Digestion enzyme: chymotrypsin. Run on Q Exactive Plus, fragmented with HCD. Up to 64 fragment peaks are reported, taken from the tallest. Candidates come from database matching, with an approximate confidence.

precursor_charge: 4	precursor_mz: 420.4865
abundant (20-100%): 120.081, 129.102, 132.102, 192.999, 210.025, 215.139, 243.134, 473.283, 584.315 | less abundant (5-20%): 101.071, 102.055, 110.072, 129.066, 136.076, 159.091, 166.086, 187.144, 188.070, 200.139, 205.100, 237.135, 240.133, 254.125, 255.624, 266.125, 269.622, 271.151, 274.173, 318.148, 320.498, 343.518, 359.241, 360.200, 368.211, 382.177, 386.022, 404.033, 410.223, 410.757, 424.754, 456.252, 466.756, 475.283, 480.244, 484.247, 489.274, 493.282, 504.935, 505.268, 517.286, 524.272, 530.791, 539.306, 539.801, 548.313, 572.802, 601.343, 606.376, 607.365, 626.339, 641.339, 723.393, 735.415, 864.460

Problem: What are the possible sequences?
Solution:
#1 IEKVHQLETQNRAL (0.99)

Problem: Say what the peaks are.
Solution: 473.283: y4, 584.315: y5-NH3, 215.139: a2, 243.134: b2, 132.102: y1, 101.071: Q immonium, 489.274: b8++, 368.211: b6++, 735.415: b6, 110.072: H immonium, 359.241: y3, 102.055: E immonium, 424.754: b7++, 539.801: b9++, 601.343: y5, 360.200: b9+++, 530.791: b9-H2O++, 456.252: y4-NH3

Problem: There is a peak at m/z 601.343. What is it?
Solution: The peak at m/z 601.343 is y5: the last 5 residues (QNRAL), charge 1+.

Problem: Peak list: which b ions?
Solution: b2, b6, b7, b8 and b9.

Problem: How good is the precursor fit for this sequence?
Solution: That is an error of +0.4 ppm, since the calculated m/z is 420.4863.

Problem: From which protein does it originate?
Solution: Alpha-internexin (INA, Q16352), residues 109 to 122.